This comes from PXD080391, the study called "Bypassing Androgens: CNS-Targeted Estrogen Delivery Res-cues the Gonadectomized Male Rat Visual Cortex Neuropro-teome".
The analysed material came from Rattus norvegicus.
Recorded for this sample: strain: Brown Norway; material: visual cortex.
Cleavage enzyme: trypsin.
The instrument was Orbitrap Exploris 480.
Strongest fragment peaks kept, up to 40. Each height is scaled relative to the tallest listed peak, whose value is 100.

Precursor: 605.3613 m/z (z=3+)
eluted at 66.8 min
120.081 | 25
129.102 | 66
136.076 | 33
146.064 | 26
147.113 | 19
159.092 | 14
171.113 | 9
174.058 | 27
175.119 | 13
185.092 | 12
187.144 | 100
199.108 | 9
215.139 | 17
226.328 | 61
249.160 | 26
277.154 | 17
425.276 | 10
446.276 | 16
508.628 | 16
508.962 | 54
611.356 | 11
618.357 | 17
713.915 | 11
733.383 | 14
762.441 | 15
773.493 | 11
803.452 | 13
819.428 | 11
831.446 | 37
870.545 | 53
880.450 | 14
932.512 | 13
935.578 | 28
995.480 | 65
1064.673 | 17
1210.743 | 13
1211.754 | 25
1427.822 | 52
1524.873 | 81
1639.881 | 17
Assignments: 129.102 is y1-H2O, 147.113 is y1, 159.092 is W immonium, 446.276 is y3, 773.493 is y6, 803.452 is a7, 831.446 is b7, 870.545 is y7
Proposed sequence: VKHDHTLIPTILWLK 90%
Mods: none | Calculated mass: 1813.0614 Da | Precursor error: +0.4 ppm | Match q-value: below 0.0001 | Measured neutral mass: 1813.062 Da
Likely co-fragmented peptide: TIDFDSLSVGR (2+, m/z 605.31): 175.119 is y1, 215.139 is b2, 618.357 is y6, 733.383 is y7, 880.450 is y8, 995.480 is y9